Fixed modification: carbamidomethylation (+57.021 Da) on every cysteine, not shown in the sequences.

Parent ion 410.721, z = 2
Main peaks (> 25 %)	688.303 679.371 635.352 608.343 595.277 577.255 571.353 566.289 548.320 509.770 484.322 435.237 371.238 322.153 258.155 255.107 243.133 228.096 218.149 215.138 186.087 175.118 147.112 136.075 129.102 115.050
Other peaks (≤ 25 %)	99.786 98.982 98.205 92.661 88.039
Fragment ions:
175.12 y1
435.24 y3
371.24 y3-CH4SO
571.35 y5-CH4SO
484.32 y4-CH4SO
635.35 y5
115.05 b2
186.09 b3
255.11 b4-H2O
548.32 y4
322.15 y2
258.16 y2-CH4SO
Candidate: GGASILM[Oxidation]R [99%]
Formula: C33H61N11O11S | Theoretical neutral mass: 819.4273 Da | Matched intensity: 50% | Bonds covered: 6 of 7

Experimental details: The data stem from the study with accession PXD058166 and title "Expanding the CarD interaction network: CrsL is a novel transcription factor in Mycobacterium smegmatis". Sample species: Mycolicibacterium smegmatis. Recorded for this sample: material: cells; genotype: ApeB-FLAG; treatment: anhydrotetracycline induction; dose: 10 ng/mL anhydrotetracycline; time: stationary phase (24 h); medium: Middlebrook 7H9 with 0.2% glycerol and 0.05% Tween 80; extract: anti-FLAG immunoprecipitation eluate. enzyme=trypsin. For these measurements the instrument was Orbitrap Fusion Lumos and fragmentation was done by HCD.